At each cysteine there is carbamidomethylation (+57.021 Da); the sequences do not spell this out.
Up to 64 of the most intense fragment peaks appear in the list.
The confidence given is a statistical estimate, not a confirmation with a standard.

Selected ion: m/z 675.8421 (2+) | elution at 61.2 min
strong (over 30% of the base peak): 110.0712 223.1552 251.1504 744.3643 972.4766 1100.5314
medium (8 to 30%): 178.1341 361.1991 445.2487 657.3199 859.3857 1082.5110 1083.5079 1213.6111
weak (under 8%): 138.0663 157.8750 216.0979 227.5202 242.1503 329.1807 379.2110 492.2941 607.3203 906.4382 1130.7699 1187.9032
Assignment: HIQIDSPDVNGR, probability 0.99
Mods: none
Elemental formula: C56H91N19O20
Bonds covered: 7 of 11
Taxon: Saccharomyces cerevisiae
Order not fixed by the main ion series: P7-D8, V9-R12
Identified fragments: 445.2487 = y4; 657.3199 = y6; 744.3643 = y7; 859.3857 = y8; 972.4766 = y9; 1100.5314 = y10; 1213.6111 = y11; 251.1504 = b2; 379.2110 = b3; 492.2941 = b4; 607.3203 = b5; 906.4382 = b8; 1082.5110 = y10-H2O; 1083.5079 = y10-NH3; 361.1991 = b3-H2O; 223.1552 = a2; 242.1503 = internal IQ; 110.0712 = imm. H

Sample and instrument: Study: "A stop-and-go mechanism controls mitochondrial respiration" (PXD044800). Sample species: Saccharomyces cerevisiae. Conditions of this sample: material: mitochondria. The sample was digested using trypsin. Instrument for these spectra: Orbitrap Exploris 480.